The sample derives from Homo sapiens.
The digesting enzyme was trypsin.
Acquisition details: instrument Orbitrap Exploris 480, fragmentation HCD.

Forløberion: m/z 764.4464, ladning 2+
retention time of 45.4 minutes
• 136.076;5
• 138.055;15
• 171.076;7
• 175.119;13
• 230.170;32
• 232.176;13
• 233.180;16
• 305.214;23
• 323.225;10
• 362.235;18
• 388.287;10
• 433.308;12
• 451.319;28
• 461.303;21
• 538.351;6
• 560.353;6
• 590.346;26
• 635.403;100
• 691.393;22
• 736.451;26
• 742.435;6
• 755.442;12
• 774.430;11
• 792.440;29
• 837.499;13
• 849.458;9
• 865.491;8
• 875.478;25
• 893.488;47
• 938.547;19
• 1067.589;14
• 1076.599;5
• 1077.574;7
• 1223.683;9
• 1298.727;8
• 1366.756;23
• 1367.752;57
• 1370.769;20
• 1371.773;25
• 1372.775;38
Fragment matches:
cleaved tag 305.214
b1 362.235
a2 433.308
y1 451.319
b2 461.303
y2 538.351
b3 590.346
y3 635.403
b4 691.393
y4 736.451
parent-H2O(2+) 755.442
b5-H2O 774.430
b5 792.440
y5 837.499
a6 865.491
b6-H2O 875.478
b6 893.488
y6 938.547
y7 1067.589
b8 1077.574
Assignment: [TMTpro]-GVETTTPSK[TMTpro]
How sure: very high, 99%
Chemical formula: C54[13C]14H116N12[15N]4O22
Monoisotopic mass: 1526.8801 Da
Precursor error: -1.2 ppm
Share of listed intensity explained: 59%
Backbone bonds with an ion: 8 of 8
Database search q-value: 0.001
Neutral mass: 1526.878 Da